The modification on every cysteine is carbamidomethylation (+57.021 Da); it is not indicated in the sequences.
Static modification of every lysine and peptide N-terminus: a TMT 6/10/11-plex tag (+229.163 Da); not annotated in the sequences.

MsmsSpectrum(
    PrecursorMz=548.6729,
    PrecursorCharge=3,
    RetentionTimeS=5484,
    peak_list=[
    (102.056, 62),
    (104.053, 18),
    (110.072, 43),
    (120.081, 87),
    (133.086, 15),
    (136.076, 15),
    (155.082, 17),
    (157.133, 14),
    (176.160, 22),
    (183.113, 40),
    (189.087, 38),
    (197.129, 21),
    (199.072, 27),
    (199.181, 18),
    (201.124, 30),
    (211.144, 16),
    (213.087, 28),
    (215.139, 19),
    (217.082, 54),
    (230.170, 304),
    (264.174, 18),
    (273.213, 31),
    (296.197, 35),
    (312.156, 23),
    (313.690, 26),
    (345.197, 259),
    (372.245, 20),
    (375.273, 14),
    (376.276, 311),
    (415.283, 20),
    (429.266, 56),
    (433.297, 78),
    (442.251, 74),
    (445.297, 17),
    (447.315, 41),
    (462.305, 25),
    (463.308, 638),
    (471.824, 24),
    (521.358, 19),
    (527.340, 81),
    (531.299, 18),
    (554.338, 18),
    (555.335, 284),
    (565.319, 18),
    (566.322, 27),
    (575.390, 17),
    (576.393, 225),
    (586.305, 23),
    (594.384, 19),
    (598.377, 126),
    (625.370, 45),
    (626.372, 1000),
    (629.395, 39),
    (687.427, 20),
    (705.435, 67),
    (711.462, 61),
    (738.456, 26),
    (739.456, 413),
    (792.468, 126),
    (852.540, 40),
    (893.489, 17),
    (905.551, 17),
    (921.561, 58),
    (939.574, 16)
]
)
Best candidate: DPLAILSEISK
Confidence: 99%
PTMs: only the fixed ones | Chemical formula: C69[13C]8H132N14[15N]2O22 | Calculated mass: 1642.9911 Da | Share of listed intensity explained: 81% | Bond coverage: 10 of 10 | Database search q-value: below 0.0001
Marked peaks:
626.372	b4
463.308	y2
739.456	b5
376.276	y1
230.170	tag ion
555.335	b3
345.197	b1
576.393	y3
598.377	a4
792.468	y5
527.340	a3
442.251	b2
705.435	y4
102.056	imm. E
711.462	a5
921.561	b7-H2O
217.082	SE internal
852.540	b6
183.113	LS-H2O internal
189.087	SE-CO internal
201.124	LS internal
199.072	SE-H2O internal
687.427	y4-H2O
445.297	y2-H2O
905.551	y6
939.574	b7
211.144	PL internal

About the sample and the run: The biological source of the sample is Mus musculus. Sample conditions: material: skeletal muscle. Peptides were generated by digestion with trypsin. MS instrument: Q Exactive HF.